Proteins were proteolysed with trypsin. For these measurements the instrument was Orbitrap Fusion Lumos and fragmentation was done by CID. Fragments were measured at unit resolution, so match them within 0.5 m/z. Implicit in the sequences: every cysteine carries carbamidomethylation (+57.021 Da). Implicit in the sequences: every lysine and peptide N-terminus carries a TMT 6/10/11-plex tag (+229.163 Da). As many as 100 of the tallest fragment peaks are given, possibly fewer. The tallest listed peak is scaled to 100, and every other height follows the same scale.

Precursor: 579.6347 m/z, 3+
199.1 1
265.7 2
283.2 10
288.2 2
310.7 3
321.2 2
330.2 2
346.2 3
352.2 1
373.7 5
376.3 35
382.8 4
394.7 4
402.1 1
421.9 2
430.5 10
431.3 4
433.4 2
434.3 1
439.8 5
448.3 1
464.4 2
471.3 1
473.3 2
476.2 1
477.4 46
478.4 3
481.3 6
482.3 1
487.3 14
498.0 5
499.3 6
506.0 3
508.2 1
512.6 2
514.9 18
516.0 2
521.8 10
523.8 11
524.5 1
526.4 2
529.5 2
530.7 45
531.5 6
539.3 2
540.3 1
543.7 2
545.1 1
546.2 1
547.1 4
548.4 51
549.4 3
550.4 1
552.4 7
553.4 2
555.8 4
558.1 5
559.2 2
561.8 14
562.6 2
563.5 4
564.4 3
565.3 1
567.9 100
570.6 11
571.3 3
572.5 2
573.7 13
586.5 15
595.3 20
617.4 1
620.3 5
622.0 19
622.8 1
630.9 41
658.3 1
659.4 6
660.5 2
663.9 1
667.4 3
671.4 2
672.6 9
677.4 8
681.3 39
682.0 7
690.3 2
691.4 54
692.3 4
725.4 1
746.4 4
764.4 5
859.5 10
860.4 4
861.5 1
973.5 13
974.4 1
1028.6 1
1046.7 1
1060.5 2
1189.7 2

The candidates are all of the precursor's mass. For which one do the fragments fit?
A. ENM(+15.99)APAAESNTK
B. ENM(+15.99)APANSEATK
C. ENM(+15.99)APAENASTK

B, sequence ENM(+15.99)APANSEATK. Matched b and y ions stand at 11 for A, 18 for B and 13 for C.

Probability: 0.99
Peak labels: 376.3 -> y1; 382.8 -> y5 2+; 430.5 -> b6 2+; 439.8 -> y6 2+; 477.4 -> y2; 487.3 -> b7 2+; 514.9 -> y8-H2O 2+; 521.8 -> b8-H2O 2+; 523.8 -> y8 2+; 530.7 -> b8 2+; 548.4 -> y3; 549.4 -> y3 isotope; 573.7 -> precursor-H2O 3+; 586.5 -> b9-H2O 2+; 595.3 -> b9 2+; 620.3 -> b3; 622.0 -> b10-H2O 2+; 630.9 -> b10 2+; 659.4 -> y4-H2O; 660.5 -> y4-H2O isotope; 672.6 -> b11-H2O 2+; 677.4 -> y4; 681.3 -> b11 2+; 691.4 -> b4; 692.3 -> b4 isotope; 746.4 -> y5-H2O; 764.4 -> y5; 859.5 -> b6; 860.4 -> b6 isotope; 973.5 -> b7; 974.4 -> b7 isotope; 1060.5 -> b8